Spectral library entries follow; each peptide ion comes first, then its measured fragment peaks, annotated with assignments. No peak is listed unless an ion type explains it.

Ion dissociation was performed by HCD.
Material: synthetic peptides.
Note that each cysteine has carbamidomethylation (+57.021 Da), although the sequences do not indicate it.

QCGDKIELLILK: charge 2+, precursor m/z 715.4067
[129.102, 568] [y(1)-H2O]
[130.085, 136] [y(1)-NH3]
[147.113, 392] [y(1)]
[199.179, 59] [int. LL-CO]
[227.175, 55] [int. LL]
[242.185, 68] [y(2)-H2O]
[260.197, 407] [y(2)]
[272.070, 49] [b(2)-NH3]
[356.217, 74] [int. IEL]
[373.279, 92] [y(3)]
[443.134, 107] [b(4)-H2O]
[463.724, 74] [b(8)-H2O++]
[472.730, 71] [b(8)++]
[520.262, 178] [b(9)-H2O++]
[529.271, 81] [b(9)++]
[571.221, 56] [b(5)-H2O]
[576.806, 68] [b(10)-H2O++]
[599.444, 55] [y(5)]
[651.371, 127] [y(11)++]
[685.299, 91] [b(6)-NH3]
[706.404, 550] [precursor-H2O++]
[706.898, 1000] [precursor-NH3++]
[728.492, 86] [y(6)]
[814.343, 67] [b(7)-NH3]
[841.581, 66] [y(7)]
[926.430, 55] [b(8)-H2O]
[927.421, 176] [b(8)-NH3]
[944.462, 102] [b(8)]
[1039.524, 99] [b(9)-H2O]
[1040.512, 176] [b(9)-NH3]
[1057.529, 84] [b(9)]
[1141.707, 87] [y(10)]
[1152.598, 85] [b(10)-H2O]
[1153.593, 132] [b(10)-NH3]
[1170.600, 81] [b(10)]
Probability: 99%

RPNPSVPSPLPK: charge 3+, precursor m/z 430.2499
[129.102, 487] [y(1)-H2O]
[130.086, 204] [y(1)-NH3]
[147.113, 270] [y(1)]
[157.097, 159] [int. PS-CO]
[167.081, 221] [int. PS-H2O]
[183.149, 155] [int. PL-CO]
[185.092, 182] [int. PS]
[211.144, 102] [int. PL]
[212.102, 57] [int. PN]
[226.155, 222] [y(2)-H2O]
[237.134, 63] [b(2)-NH3]
[244.165, 1000] [y(2)]
[254.162, 373] [b(2)]
[264.134, 209] [int. PSP-H2O]
[267.642, 138] [b(5)-H2O++]
[282.145, 105] [int. PSP]
[319.696, 68] [y(6)++]
[351.177, 151] [b(3)-NH3]
[357.251, 49] [y(3)]
[368.203, 704] [b(3)]
[395.228, 181] [int. PSPL]
[454.302, 251] [y(4)]
[524.294, 244] [a(5)]
[534.278, 499] [b(5)-H2O]
[541.334, 131] [y(5)]
[552.288, 414] [b(5)]
[623.362, 336] [a(6)]
[638.387, 263] [y(6)]
[651.357, 79] [b(6)]
Probability: 99%

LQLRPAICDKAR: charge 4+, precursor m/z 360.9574
[133.043, 376] [Imm-C(cam)]
[141.102, 70] [int. PA-CO]
[169.097, 114] [int. PA]
[175.119, 438] [y(1)]
[179.116, 95] [y(3)-NH3++]
[225.123, 86] [b(2)-NH3]
[242.150, 78] [b(2)]
[246.156, 417] [y(2)]
[270.193, 121] [int. LR]
[276.065, 70] [int. CD]
[316.645, 96] [y(5)-NH3++]
[325.158, 277] [y(5)++]
[357.225, 67] [y(3)-NH3]
[374.251, 887] [y(3)]
[381.700, 74] [y(6)++]
[398.251, 84] [int. QLR]
[400.561, 230] [y(10)+++]
[465.745, 158] [y(8)++]
[472.252, 92] [y(4)-NH3]
[489.278, 749] [y(4)]
[535.282, 67] [y(9)-NH3++]
[543.795, 120] [y(9)++]
[600.337, 123] [y(10)++]
[632.283, 166] [y(5)-NH3]
[649.308, 1000] [y(5)]
[651.430, 85] [a(6)]
[655.853, 67] [y(11)-NH3++]
[662.398, 238] [b(6)-NH3]
[679.425, 95] [b(6)]
[762.393, 111] [y(6)]
[833.430, 70] [y(7)]
Probability: 99%

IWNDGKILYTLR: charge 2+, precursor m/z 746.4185
[158.093, 47] [y(1)-NH3]
[159.092, 781] [Imm-W]
[175.119, 415] [y(1)]
[186.124, 183] [int. GK]
[230.077, 132] [int. ND]
[271.177, 75] [y(2)-NH3]
[272.175, 634] [a(2)]
[287.098, 83] [int. NDG]
[288.203, 109] [y(2)]
[300.170, 366] [b(2)]
[372.224, 73] [y(3)-NH3]
[389.251, 230] [y(3)]
[414.233, 66] [int. DGKI]
[415.191, 79] [int. NDGK]
[416.153, 88] [int. WND]
[482.304, 56] [y(8)++]
[535.286, 49] [y(4)-NH3]
[539.818, 53] [y(9)++]
[552.314, 456] [y(4)]
[588.327, 48] [y(10)-NH3++]
[596.836, 142] [y(10)++]
[665.397, 912] [y(5)]
[681.365, 111] [y(11)-NH3++]
[689.877, 122] [y(11)++]
[690.379, 128] [y(11)++ iso1]
[714.351, 55] [b(6)]
[778.481, 1000] [y(6)]
[906.580, 172] [y(7)]
[946.579, 56] [y(8)-NH3]
[963.598, 841] [y(8)]
[1078.624, 452] [y(9)]
[1174.661, 69] [y(10)-H2O]
[1175.648, 215] [y(10)-NH3]
[1192.667, 916] [y(10)]
[1378.751, 78] [y(11)]
Probability: 99%

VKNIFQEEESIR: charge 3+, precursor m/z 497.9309
[120.081, 767] [Imm-F]
[175.119, 387] [y(1)]
[200.139, 246] [int. NI-CO]
[228.134, 145] [int. NI]
[228.170, 177] [b(2)]
[258.108, 54] [int. QE]
[276.134, 146] [int. FQ]
[288.201, 140] [y(2)]
[342.213, 174] [b(3)]
[356.230, 73] [int. KNI]
[358.212, 48] [y(3)-NH3]
[375.237, 650] [y(3)]
[427.302, 107] [a(4)]
[436.709, 266] [y(7)-H2O++]
[438.271, 68] [b(4)-NH3]
[455.298, 243] [b(4)]
[486.268, 220] [y(4)-H2O]
[503.301, 99] [int. KNIF]
[504.277, 1000] [y(4)]
[574.371, 70] [a(5)]
[602.365, 166] [b(5)]
[615.309, 228] [y(5)-H2O]
[633.320, 937] [y(5)]
[687.855, 55] [y(11)-H2O++]
[688.350, 97] [y(11)-NH3++]
[696.858, 144] [y(11)++]
[730.426, 74] [b(6)]
[744.352, 238] [y(6)-H2O]
[762.362, 983] [y(6)]
[872.410, 78] [y(7)-H2O]
[873.396, 304] [y(7)-NH3]
[890.422, 206] [y(7)]
[1037.490, 91] [y(8)]
Probability: 99%